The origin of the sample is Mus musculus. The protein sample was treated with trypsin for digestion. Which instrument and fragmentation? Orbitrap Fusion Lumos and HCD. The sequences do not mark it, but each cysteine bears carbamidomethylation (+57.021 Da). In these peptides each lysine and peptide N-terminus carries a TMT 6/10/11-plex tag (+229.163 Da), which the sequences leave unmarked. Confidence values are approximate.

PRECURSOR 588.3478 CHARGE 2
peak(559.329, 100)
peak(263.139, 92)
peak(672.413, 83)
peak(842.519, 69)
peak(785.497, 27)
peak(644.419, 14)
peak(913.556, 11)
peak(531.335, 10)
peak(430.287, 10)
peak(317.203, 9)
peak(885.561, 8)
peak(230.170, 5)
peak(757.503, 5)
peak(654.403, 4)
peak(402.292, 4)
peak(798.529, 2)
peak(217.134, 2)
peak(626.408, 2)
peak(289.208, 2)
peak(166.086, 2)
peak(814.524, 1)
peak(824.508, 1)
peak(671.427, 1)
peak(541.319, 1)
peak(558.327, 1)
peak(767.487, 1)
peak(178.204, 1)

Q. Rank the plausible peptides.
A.
  SLEIIGAPF | confident

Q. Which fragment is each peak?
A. 166.086 = y_1, 263.139 = y_2, 317.203 = b_1, 430.287 = b_2, 559.329 = b_3, 672.413 = b_4, 785.497 = b_5, 842.519 = b_6, 913.556 = b_7, 541.319 = b_3-H2O, 654.403 = b_4-H2O, 767.487 = b_5-H2O, 824.508 = b_6-H2O, 289.208 = a_1, 402.292 = a_2, 531.335 = a_3, 644.419 = a_4, 757.503 = a_5, 814.524 = a_6, 885.561 = a_7, 230.170 = cleaved tag

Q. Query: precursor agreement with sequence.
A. +0.8 ppm, based on a calculated m/z of 588.3473.

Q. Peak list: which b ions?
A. b1, b2, b3, b4, b5, b6 and b7.

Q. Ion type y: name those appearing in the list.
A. y1 and y2.